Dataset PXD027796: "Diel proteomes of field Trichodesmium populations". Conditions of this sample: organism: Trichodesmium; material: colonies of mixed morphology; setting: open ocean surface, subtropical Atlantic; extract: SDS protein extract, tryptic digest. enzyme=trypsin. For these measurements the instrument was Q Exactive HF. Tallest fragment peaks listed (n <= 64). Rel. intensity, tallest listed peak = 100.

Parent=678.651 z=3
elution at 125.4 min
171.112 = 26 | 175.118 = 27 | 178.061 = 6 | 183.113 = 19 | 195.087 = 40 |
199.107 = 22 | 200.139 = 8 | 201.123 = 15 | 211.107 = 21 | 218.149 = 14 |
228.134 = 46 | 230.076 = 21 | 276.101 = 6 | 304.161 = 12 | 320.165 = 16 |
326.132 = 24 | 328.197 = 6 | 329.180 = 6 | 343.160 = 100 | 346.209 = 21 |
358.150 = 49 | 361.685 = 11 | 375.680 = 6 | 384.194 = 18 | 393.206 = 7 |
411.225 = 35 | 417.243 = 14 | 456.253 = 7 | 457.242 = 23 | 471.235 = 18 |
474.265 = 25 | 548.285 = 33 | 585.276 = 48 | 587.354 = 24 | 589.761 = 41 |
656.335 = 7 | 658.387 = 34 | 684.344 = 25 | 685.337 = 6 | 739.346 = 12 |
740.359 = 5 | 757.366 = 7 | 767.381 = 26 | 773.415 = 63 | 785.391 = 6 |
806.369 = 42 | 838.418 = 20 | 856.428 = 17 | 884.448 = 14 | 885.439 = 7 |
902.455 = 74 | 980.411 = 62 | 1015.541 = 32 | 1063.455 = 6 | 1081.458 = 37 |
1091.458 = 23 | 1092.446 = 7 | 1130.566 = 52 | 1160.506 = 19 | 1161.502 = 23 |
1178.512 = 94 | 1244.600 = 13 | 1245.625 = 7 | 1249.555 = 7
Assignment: GHYLNVTAPTC(pam)EEMLER [good, 90%]
Modified residues: propionamide on C11 | Theoretical neutral mass: 2032.9346 Da | Matched intensity: 53% | Backbone bonds with an ion: 14 of 16 | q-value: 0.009 | Precursor neutral mass: 2032.931 Da
Peak identities:
175.12	y1+
304.16	y2+
417.24	y3+
548.29	y4+
806.37	y6+
980.41	y7+
1081.46	y8+
1178.51	y9+
589.76	y9++
1249.56	y10+
195.09	b2+
358.15	b3+
471.24	b4+
585.28	b5+
684.34	b6+
785.39	b7+
856.43	b8+
1063.46	y8-H2O+
1160.51	y9-H2O+
767.38	b7-H2O+
384.19	b7-H2O++
838.42	b8-H2O+
171.11	internal PT-CO
183.11	internal VT-H2O
199.11	internal PT
200.14	internal LN-CO
201.12	internal VT
228.13	internal LN
276.10	internal TC(pam)
1161.50	y9-H2O+ 13C